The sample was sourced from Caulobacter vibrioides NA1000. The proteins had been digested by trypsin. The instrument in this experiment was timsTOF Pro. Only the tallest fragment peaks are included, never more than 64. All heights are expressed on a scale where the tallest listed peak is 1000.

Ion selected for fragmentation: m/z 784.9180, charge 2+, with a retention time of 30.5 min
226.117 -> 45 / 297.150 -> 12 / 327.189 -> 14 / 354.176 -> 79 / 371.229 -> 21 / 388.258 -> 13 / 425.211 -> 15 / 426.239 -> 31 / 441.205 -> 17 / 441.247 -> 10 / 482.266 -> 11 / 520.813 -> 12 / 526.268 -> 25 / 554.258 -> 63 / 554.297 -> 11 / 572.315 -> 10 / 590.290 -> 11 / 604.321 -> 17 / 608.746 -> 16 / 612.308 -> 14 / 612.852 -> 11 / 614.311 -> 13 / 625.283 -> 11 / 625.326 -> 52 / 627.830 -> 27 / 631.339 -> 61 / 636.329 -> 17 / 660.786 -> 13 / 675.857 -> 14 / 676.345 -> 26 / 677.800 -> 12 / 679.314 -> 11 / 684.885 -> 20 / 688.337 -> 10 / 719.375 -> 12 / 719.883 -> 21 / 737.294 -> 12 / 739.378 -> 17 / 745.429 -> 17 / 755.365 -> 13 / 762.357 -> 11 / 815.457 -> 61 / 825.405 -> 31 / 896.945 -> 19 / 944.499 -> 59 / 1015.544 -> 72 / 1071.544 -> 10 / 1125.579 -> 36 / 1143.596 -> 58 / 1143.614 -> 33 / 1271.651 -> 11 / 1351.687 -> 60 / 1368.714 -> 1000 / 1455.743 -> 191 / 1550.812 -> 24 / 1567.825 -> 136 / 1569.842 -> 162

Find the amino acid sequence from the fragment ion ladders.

A neutral mass of 1567.821 Da follows from the precursor at m/z 784.9180 with charge 2+.

y series, read from the C-terminus, starting from water plus a proton (19.018):
y 388.258: +369.240 = an unresolved gap
y 631.339: +243.081 = a gap (could be D + Q, or E + N, or G + W, in either order)
y 815.457: +184.118 = a gap (could be A + L/I, in either order)
y 944.499: +129.042 = E
y 1015.544: +71.045 = A
y 1143.596: +128.052 = Q
y 1271.651: +128.055 = Q
y 1368.714: +97.063 = P
y 1455.743: +87.029 = S
From: last y ion; to: whole peptide (MH+); difference: 113.09 = L/I

Take a proton (1.007) as the start and read the b series from the N-terminus:
b 426.239: +425.232 = an unresolved gap
b 554.297: +128.058 = Q
b 625.326: +71.029 = A
b 825.405: +200.079 = a gap (could be A + E, in either order)

Between the cleavages of b 825.405 and y 815.457, by the precursor mass: 71.03 = A
Between the cleavages of b 825.405 and y 631.339, by the precursor mass: 113.09 = L/I

Putting the steps together: LSPQQAEAL(243.081 Da)(369.240 Da). This is not a full sequence. L stands for leucine or isoleucine, which have the same mass.

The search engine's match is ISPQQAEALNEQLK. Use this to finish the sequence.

The gap of 243.081 is NE, calculated 243.086.
The gap of 369.240 is QLK, calculated 369.238.
Calculated mass 1567.821 Da; observed 1567.821 Da.

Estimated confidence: confident
Assigned peaks:
1368.71	y12
1455.74	y13
354.18	internal PQQ
1015.54	y9
554.26	internal PQQAE
631.34	y5
815.46	y7
1351.69	y12-NH3
944.50	y8
1143.60	y10
625.33	b6
226.12	internal PQ
1125.58	y10-H2O
825.41	b8
426.24	b4
627.83	y11-NH3(2+)
676.35	y12-NH3(2+)
371.23	y3-NH3
719.88	y13-H2O(2+) iso1
441.21	internal SPQQ
636.33	y11(2+)
425.21	internal PQQA
675.86	y12-H2O(2+)
388.26	y3
614.31	y5-NH3
719.38	y13-H2O(2+)
1271.65	y11
554.30	b5